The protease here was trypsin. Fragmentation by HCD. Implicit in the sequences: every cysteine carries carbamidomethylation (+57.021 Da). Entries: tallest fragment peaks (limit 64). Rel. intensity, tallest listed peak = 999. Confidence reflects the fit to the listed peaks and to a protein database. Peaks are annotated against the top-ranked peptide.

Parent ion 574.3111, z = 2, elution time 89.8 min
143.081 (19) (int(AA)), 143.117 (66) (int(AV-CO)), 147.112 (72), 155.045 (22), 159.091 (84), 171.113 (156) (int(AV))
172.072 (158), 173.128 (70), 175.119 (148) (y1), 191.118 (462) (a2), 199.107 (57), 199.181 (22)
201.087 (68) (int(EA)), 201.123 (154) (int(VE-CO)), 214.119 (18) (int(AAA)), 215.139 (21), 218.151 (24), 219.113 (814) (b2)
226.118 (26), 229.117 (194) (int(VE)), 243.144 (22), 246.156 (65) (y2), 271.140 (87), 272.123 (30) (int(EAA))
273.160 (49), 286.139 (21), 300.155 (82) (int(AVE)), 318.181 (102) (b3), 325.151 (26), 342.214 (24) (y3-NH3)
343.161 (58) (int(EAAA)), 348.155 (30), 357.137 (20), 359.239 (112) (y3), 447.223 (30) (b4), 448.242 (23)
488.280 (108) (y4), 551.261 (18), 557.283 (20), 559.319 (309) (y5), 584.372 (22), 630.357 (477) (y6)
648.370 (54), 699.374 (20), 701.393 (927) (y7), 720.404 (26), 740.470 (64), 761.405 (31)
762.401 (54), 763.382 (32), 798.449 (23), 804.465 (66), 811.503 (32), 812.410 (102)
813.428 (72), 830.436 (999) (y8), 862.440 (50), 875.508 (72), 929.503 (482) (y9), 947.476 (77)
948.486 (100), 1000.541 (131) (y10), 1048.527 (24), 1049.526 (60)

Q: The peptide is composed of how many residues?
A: The peptide has 11 residues.

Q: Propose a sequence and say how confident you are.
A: FAVEAAAEIAR (99%)

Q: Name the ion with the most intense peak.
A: The signal at m/z 830.436 corresponds to y8, namely the last 8 residues (EAAAEIAR), charge 1+.